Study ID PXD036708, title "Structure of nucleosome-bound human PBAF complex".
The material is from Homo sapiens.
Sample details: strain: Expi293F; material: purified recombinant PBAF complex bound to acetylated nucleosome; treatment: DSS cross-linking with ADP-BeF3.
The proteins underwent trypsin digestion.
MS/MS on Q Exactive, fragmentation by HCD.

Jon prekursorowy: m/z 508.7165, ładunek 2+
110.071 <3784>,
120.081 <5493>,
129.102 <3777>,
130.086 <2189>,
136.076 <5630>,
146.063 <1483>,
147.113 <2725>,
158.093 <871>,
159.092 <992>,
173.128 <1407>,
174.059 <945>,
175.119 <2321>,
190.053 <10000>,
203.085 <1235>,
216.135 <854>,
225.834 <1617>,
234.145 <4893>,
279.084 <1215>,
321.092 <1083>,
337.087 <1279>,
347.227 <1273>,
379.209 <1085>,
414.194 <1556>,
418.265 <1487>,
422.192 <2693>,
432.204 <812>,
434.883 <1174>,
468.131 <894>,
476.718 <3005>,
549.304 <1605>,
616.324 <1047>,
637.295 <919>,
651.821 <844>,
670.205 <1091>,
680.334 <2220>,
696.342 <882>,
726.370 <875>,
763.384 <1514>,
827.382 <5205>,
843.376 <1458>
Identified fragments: 147.113 y1 | 234.145 y2 | 347.227 y3 | 418.265 y4 | 549.304 y5 | 696.342 y6 | 827.382 y7 | 414.194 y7 2+ | 190.053 b1 | 321.092 b2 | 468.131 b3 | 670.205 b5 | 129.102 y1-H2O | 130.086 y1-NH3 | 216.135 y2-H2O | 763.384 y7-CH4SO | 476.718 parent-CH4SO 2+ | 203.085 internal-MA | 279.084 internal-MM(+15.99)
Candidate sequences:
  (+42.01)-M(+15.99)MM(+15.99)MALSK (tentative)
  (+42.01)-MM(+15.99)M(+15.99)MALSK (speculative)
  (+42.01)-M(+15.99)M(+15.99)MMALSK (speculative)
Same sequence; the site is what is uncertain.
From protein: SWI/SNF-related matrix-associated actin-dependent regulator of chromatin subfamily B member 1 (SMARCB1, Q12824)
Protein positions: 1-8
Measured neutral mass: 1015.418 Da